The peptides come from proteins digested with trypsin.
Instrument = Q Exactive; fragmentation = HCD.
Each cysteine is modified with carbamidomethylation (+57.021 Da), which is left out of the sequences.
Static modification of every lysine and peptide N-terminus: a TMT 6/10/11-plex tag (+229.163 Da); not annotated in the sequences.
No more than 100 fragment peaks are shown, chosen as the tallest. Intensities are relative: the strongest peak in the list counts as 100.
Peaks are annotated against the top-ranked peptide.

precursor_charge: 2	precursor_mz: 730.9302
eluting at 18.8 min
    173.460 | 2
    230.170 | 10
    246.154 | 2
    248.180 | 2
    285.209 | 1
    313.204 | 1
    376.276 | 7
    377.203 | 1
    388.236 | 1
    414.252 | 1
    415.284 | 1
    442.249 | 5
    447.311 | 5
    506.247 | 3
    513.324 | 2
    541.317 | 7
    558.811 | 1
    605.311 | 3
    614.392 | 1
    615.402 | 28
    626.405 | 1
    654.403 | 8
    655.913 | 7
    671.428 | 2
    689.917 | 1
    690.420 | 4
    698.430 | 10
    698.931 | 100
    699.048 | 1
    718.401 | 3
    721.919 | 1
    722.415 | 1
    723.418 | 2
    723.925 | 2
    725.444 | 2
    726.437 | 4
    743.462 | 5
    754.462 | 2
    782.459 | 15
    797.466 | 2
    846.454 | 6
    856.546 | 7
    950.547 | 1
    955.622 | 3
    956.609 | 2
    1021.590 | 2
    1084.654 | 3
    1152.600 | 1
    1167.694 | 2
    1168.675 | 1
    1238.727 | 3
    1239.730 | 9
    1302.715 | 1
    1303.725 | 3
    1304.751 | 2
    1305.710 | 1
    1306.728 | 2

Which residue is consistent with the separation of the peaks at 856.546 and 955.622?
A gap of 99.076 fits valine (V), residue mass 99.068.

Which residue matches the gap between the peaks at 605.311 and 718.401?
The gap is 113.090, which matches leucine or isoleucine (L/I), residue mass 113.084.

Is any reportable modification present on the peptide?
Yes. Mods: oxidation on M1.

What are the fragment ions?
y1 = 376.276, y2 = 447.311, y4 = 615.402, y5 = 743.462, y6 = 856.546, y7 = 955.622, y8 = 1084.654, b1 = 377.203, b2 = 506.247, b3 = 605.311, b4 = 718.401, b5 = 846.454, y5-NH3 = 726.437, b2-CH4SO = 442.249, b3-CH4SO = 541.317, b4-CH4SO = 654.403, b5-CH4SO = 782.459, b7-CH4SO = 950.547, b8-CH4SO = 1021.590, p-CH4SO++ = 698.931, p-H2O++ = 721.919, p-NH3++ = 722.415, whole tag = 230.170

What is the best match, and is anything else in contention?
M(+15.99)EVLQPAAK
Assignment confidence: near certain